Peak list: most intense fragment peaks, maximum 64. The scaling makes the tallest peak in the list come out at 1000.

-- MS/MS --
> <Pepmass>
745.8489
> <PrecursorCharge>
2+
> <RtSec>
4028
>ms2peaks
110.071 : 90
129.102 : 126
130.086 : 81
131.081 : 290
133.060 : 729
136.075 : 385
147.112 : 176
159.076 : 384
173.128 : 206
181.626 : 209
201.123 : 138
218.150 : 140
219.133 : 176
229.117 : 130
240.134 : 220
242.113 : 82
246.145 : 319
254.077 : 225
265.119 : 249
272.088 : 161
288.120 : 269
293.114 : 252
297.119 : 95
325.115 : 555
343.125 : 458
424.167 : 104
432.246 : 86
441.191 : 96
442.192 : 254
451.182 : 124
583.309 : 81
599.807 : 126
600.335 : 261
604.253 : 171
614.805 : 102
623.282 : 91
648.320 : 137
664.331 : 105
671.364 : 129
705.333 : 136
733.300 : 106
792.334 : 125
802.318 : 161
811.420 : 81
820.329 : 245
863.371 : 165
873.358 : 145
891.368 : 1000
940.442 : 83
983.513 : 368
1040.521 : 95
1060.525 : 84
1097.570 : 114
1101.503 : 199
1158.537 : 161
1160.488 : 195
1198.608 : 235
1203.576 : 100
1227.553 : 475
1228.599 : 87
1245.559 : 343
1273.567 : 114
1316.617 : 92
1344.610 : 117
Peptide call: SAEYMTHAPLGSLN
Confidence: almost certain
Other candidates: nothing close
Formula: C64H99N17O22S
Theoretical neutral mass: 1489.6871 Da
Matched intensity: 55%
Cleavages seen: 8 of 13
From protein: Photosystem II CP43 reaction center protein (psbC, P56778)
Position in protein: 392-405
Peptide ends: one end was not made by the enzyme
Ion assignments:
| m/z | ion |
|---|---|
| 110.07 | Imm-H |
| 131.08 | a_2 |
| 133.06 | y_1 |
| 136.08 | Imm-Y |
| 159.08 | b_2 |
| 173.13 | int. SL-CO |
| 201.12 | int. SL |
| 229.12 | y_2-NH3 |
| 246.15 | y_2 |
| 265.12 | int. EY-CO |
| 288.12 | b_3 |
| 293.11 | int. EY |
| 441.19 | int. MTHA |
| 451.18 | b_4 |
| 583.31 | y_6-NH3 |
| 600.34 | y_6 |
| 623.28 | b_12^2 |
| 792.33 | a_7 |
| 802.32 | b_7-H2O |
| 820.33 | b_7 |
| 863.37 | a_8 |
| 873.36 | b_8-H2O |
| 891.37 | b_8 |
| 1040.52 | y_10 |
| 1101.50 | b_10 |
| 1203.58 | y_11 |
| 1227.55 | b_12-H2O |
| 1245.56 | b_12 |

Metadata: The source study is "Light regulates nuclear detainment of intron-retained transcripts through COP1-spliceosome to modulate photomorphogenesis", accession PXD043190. Source organism: Arabidopsis thaliana. Conditions of this sample: genotype: DCS2 overexpression (YFP tag); treatment: immunoprecipitation bait DCS2 (YFP tag). Protease used: trypsin. Instrument: Orbitrap Fusion (fragmentation by HCD).